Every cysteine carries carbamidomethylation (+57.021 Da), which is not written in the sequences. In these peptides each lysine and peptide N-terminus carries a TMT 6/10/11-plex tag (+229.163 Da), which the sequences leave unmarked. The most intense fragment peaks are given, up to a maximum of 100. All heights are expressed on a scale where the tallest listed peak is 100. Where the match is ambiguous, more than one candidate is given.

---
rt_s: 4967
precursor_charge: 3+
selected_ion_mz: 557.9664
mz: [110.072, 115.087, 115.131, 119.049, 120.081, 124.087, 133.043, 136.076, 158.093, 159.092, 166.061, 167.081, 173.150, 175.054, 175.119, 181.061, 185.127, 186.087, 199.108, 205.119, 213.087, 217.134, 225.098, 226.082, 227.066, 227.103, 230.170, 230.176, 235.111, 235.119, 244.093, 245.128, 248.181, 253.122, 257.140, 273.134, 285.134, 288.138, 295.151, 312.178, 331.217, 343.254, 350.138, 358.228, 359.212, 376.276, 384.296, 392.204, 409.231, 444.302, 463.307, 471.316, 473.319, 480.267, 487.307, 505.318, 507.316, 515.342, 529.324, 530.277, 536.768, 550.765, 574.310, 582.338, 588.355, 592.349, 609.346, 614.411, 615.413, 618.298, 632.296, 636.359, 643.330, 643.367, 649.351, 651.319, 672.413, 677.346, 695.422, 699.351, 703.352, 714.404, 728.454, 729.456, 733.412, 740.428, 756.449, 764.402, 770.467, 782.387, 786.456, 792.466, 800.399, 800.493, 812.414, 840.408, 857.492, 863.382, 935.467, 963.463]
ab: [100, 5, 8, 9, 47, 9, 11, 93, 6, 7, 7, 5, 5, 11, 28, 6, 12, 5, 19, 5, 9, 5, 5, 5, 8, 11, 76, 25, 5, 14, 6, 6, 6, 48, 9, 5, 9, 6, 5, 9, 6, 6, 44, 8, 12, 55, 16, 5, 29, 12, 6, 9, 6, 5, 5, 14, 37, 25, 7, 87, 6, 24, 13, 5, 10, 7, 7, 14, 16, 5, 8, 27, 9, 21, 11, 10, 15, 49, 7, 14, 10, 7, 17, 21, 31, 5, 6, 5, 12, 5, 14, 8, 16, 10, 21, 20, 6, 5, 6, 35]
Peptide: QGDFYVPEMK (prob. 0.99)
Calculated monoisotopic mass: 1670.8744 Da
Organism: Homo sapiens
Precursor neutral mass: 1670.877 Da
Residues the ladder does not order: G2-D3
Peak labels: 376.276 y1; 507.316 y2; 636.359 y3; 733.412 y4; 358.228 b1; 530.277 b3; 677.346 b4; 840.408 b5; 649.351 a4; 812.414 a5; 120.081 Imm-F; 136.076 Imm-Y; 230.170 cleaved tag

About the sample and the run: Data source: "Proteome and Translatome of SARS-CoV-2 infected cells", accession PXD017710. Sample: Homo sapiens. Sample details: run type: fraction series; material: cells; fraction: 4. The proteins underwent trypsin digestion. Precursors were fragmented using HCD; instrument: Q Exactive HF.